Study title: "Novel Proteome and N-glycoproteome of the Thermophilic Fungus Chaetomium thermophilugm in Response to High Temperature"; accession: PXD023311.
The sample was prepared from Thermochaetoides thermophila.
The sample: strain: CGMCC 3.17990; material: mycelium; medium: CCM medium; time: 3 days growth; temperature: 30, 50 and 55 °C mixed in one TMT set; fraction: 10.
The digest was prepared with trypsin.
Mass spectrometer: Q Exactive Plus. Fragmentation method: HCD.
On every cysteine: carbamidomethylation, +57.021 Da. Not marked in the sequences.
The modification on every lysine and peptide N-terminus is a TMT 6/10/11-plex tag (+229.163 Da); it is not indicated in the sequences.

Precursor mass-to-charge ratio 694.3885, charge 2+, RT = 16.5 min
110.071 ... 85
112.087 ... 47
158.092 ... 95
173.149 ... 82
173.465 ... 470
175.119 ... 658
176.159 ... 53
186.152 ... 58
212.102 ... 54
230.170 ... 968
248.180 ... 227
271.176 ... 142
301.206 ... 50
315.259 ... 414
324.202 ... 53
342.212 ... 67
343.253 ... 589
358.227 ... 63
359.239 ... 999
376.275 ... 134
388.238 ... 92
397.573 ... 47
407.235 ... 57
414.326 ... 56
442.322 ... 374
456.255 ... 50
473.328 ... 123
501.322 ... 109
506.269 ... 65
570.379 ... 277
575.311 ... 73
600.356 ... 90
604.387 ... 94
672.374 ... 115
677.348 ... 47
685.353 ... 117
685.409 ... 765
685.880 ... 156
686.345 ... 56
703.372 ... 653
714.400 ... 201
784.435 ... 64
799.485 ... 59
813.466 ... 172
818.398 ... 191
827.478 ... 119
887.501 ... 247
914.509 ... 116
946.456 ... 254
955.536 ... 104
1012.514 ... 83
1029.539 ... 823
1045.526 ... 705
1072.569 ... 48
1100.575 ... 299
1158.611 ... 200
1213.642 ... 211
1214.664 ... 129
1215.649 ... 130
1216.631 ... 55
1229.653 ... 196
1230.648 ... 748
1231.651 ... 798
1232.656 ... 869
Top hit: IVQDQTDALR, probability 99%
Formula: C56[13C]4H103N16[15N]O20
Monoisotopic mass: 1386.7670 Da
Mass error: -3.3 ppm
Bond coverage: 9 of 9
Protein match: Dynein heavy chain, cytoplasmic (CTHT_0038920, G0S3U5)
Residues: 1324-1333
Taxon: Chaetomium thermophilum
Precursor neutral mass: 1386.762 Da
Order taken from the database: none
Annotation: R-NH3 immonium 112.087 | y(1)-NH3 158.092 | y(1) 175.119 | cleaved tag 230.170 | y(2)-NH3 271.176 | a(1) 315.259 | y(3)-NH3 342.212 | b(1) 343.253 | y(3) 359.239 | a(2) 414.326 | b(2) 442.322 | y(4)-H2O 456.255 | b(3) 570.379 | y(5) 575.311 | b(4) 685.409 | precursor-NH3 2+ 685.880 | y(6)-NH3 686.345 | y(6) 703.372 | b(5) 813.466 | y(7) 818.398 | b(6) 914.509 | y(8) 946.456 | b(7)-NH3 1012.514 | b(7) 1029.539 | y(9) 1045.526 | b(8) 1100.575
Probable co-eluting peptide: ASLPADEVK (2+), giving y(1) 376.275 | b(2) 388.238 | b(3) 501.322 | y(3) 604.387 | b(6) 784.435 | y(6) 887.501